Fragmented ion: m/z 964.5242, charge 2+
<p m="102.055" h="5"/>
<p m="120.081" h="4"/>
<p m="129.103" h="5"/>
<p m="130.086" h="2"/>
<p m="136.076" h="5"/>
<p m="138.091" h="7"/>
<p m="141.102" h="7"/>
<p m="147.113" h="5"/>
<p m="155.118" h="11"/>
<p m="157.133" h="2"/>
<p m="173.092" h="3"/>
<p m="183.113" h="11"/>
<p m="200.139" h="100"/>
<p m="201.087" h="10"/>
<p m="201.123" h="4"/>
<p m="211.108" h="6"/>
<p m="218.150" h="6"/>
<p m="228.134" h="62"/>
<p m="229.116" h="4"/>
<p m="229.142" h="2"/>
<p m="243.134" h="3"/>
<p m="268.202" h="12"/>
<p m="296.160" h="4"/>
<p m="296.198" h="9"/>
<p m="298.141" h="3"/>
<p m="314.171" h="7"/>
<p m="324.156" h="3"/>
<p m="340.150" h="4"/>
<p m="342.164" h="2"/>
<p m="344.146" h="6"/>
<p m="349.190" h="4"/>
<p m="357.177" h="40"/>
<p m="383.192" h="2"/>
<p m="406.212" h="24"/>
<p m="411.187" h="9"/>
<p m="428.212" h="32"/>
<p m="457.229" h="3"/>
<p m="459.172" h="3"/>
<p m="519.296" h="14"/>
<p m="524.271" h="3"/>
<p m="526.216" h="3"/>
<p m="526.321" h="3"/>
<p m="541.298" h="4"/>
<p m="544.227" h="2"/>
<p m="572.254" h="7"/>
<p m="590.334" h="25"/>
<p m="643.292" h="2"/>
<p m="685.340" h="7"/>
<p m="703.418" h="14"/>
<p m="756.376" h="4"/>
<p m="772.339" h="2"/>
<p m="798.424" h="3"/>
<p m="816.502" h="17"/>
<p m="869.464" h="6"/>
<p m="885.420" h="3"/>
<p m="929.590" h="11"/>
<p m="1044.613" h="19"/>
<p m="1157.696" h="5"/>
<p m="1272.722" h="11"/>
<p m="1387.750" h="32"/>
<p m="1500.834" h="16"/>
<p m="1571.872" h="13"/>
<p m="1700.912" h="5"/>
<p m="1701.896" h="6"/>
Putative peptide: NIEALDDLDIIIALGMAK
Match confidence: 99%
Monoisotopic mass: 1927.0336 Da
Mass error: +0.1 ppm
Bond coverage: 16 of 17
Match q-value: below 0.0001
Protein match: Putative ATP-dependent helicase YeeB (yeeB, O34469)
Protein positions: 323-340
Taxon: Bacillus subtilis
Stretches of unproven order: N1-I2
Ions assigned:
- y(1), 147.11
- y(2), 218.15
- y(3), 349.19
- y(4), 406.21
- y(5), 519.30
- y(6), 590.33
- y(7), 703.42
- y(8), 816.50
- y(9), 929.59
- y(10), 1044.61
- y(11), 1157.70
- y(12), 1272.72
- y(13), 1387.75
- y(14), 1500.83
- y(15), 1571.87
- y(16), 1700.91
- b(2), 228.13
- b(3), 357.18
- b(4), 428.21
- b(5), 541.30
- y(1)-H2O, 129.10
- y(1)-NH3, 130.09
- y(2)-NH3, 201.12
- b(2)-NH3, 211.11
- b(3)-NH3, 340.15
- b(4)-NH3, 411.19
- b(5)-NH3, 524.27
- a(2), 200.14
- int. EA-CO, 173.09
- int. EA, 201.09
- int. LD, 229.12
- int. IE, 243.13
- int. IEA-H2O, 296.16
- int. IEA, 314.17
- int. LDD, 344.15
- int. LDDL, 457.23
- int. DDLD, 459.17
- Imm-E, 102.06

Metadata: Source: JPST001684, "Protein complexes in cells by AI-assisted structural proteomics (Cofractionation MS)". Material from Bacillus subtilis subsp. subtilis str. 168 was analysed. The sample: strain: 168. Proteolysis: trypsin. What were the spectra measured on? Q Exactive.